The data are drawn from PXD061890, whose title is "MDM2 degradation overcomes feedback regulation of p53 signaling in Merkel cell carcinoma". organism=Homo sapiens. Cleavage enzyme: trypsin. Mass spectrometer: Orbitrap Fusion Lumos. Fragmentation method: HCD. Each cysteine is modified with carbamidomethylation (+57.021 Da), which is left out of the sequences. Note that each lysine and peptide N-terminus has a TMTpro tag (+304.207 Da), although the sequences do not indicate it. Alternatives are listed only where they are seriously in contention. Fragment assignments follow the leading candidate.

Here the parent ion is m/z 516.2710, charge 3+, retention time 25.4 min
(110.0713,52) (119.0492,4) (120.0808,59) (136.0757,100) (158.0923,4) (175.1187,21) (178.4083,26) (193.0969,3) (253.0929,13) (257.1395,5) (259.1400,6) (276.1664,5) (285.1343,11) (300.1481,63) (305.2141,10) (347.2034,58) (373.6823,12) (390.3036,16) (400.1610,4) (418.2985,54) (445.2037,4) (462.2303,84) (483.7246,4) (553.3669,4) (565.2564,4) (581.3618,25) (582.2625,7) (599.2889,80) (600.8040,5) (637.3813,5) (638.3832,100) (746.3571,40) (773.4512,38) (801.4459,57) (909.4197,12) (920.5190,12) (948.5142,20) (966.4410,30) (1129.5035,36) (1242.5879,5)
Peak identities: imm H = 110.0713, imm F = 120.0808, imm Y = 136.0757, y1-NH3 = 158.0923, y1 = 175.1187, internal HD = 253.0929, internal FH-CO = 257.1395, y2-NH3 = 259.1400, y2 = 276.1664, internal FH = 285.1343, y5(2+) = 300.1481, tag ion = 305.2141, y3 = 347.2034, y6(2+) = 373.6823, a1 = 390.3036, internal FHD = 400.1610, b1 = 418.2985, y4-NH3 = 445.2037, y4 = 462.2303, y8(2+) = 483.7246, a2 = 553.3669, y9(2+) = 565.2564, b2 = 581.3618, y5-NH3 = 582.2625, y5 = 599.2889, b7(2+) = 600.8040, b3 = 638.3832, y6 = 746.3571, a4 = 773.4512, b4 = 801.4459, y7 = 909.4197, a5 = 920.5190, b5 = 948.5142, y8 = 966.4410, y9 = 1129.5035
Interpretation: LYGYFHDATR
How sure: very strong, 99%
PTMs: only the fixed ones
Share of listed intensity explained: 96%
Bonds covered: 9 of 9